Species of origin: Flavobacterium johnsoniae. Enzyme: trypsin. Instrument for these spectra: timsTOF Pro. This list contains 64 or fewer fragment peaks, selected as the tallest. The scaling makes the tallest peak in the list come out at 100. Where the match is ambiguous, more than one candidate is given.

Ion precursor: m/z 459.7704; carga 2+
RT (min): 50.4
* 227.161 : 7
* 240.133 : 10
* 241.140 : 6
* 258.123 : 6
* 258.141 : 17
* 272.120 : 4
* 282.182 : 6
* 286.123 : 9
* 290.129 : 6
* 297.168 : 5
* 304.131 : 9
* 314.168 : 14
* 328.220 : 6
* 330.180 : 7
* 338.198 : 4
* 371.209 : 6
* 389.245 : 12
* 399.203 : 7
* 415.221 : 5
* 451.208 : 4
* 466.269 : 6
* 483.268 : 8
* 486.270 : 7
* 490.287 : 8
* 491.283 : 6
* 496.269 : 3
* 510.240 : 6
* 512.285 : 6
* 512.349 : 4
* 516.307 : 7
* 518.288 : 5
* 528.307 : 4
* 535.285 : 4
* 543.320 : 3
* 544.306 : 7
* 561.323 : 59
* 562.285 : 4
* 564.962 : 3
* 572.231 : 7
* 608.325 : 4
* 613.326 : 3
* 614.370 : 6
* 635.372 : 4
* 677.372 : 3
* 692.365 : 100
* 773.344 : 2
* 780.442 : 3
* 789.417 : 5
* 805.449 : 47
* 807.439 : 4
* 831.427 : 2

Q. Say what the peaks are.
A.
692.37 y6
561.32 y5
805.45 y7
286.12 int(MAT-H2O)
304.13 int(MAT)
490.29 y4
512.29 b5-H2O
415.22 int(ATLE)

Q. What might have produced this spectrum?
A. LLMATLEK (confidence 0.99)